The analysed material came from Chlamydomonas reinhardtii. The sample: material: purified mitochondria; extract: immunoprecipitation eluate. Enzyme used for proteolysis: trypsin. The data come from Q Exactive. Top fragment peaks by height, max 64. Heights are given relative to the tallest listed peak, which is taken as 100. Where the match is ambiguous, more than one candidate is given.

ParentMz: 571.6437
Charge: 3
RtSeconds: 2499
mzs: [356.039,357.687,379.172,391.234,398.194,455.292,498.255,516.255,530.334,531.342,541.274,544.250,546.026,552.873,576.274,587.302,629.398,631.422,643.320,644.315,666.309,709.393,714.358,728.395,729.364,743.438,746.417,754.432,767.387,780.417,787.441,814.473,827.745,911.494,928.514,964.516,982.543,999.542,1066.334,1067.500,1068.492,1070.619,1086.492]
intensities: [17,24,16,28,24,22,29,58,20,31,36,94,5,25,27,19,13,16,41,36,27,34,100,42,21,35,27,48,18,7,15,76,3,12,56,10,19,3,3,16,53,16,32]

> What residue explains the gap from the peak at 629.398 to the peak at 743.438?
Observed difference: 114.040. Matching residue: asparagine (N). Residue mass: 114.043.

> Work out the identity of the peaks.
- 530.334: y5
- 629.398: y6 +V
- 743.438: y7 +N
- 814.473: y8 +A
- 928.514: y9 +N
- 999.542: y10 +A
- 544.250: b5
- 643.320: b6 +V
- 714.358: b7 +A
- 357.687: b7^2
- 911.494: y9-NH3
- 982.543: y10-NH3
- 379.172: b4-H2O
- 767.387: b8-H2O
- 1067.500: b11-NH3
- 516.255: a5

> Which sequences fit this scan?
HSTAFVAANANVLGNVK [confident]

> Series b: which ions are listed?
b5, b6 and b7.

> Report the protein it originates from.
Mitochondrial NADH:ubiquinone oxidoreductase 32 kDa subunit (Gclp1, Q6S7R7), residues 105 to 121.

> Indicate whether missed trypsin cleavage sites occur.
No missed cleavages.